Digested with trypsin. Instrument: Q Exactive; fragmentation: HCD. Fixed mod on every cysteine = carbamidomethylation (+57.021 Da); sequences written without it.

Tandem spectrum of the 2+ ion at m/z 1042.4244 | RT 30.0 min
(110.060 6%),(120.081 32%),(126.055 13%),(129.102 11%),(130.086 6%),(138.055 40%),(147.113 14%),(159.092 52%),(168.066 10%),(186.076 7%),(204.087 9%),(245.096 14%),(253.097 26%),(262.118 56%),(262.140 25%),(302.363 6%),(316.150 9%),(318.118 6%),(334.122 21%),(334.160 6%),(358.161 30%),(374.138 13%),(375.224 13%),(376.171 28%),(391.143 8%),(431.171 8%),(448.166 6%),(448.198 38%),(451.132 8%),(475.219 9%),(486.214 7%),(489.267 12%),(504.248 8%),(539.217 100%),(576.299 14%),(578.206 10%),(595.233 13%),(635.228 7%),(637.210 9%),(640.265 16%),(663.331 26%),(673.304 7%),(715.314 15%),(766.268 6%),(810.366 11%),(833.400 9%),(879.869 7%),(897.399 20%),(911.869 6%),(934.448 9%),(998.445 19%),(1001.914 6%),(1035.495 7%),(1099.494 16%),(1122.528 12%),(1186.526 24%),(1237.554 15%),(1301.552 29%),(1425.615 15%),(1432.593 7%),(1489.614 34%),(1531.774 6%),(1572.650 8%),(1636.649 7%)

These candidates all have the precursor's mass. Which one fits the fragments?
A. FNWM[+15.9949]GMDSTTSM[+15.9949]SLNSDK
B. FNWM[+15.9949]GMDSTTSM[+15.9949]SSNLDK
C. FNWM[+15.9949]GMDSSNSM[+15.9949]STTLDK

Option B.

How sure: 99%
Identified fragments: 120.081 (F immonium); 129.102 (y1-H2O+); 130.086 (y1-NH3+); 147.113 (y1+); 159.092 (W immonium); 262.118 (b2+); 262.140 (y2+); 334.122 (WM[+15.9949] internal); 375.224 (y3+); 391.143 (WM[+15.9949]G internal); 431.171 (b3-NH3+); 448.166 (NWM[+15.9949] internal); 448.198 (b3+); 451.132 (M[+15.9949]GMD internal); 489.267 (y4+); 576.299 (y5+); 578.206 (b4-NH3+); 595.233 (b4+); 635.228 (b5-NH3+); 663.331 (y6+); 766.268 (b6-NH3+); 810.366 (y7+); 833.400 (y8-CH4SO+); 879.869 (y16-CH4SO++); 897.399 (y8+); 911.869 (y16++); 934.448 (y9-CH4SO+); 998.445 (y9+); 1035.495 (y10-CH4SO+); 1099.494 (y10+); 1122.528 (y11-CH4SO+); 1186.526 (y11+); 1237.554 (y12-CH4SO+); 1301.552 (y12+); 1425.615 (y14-CH4SO+); 1432.593 (y13+); 1489.614 (y14+); 1572.650 (y15-CH4SO+); 1636.649 (y15+)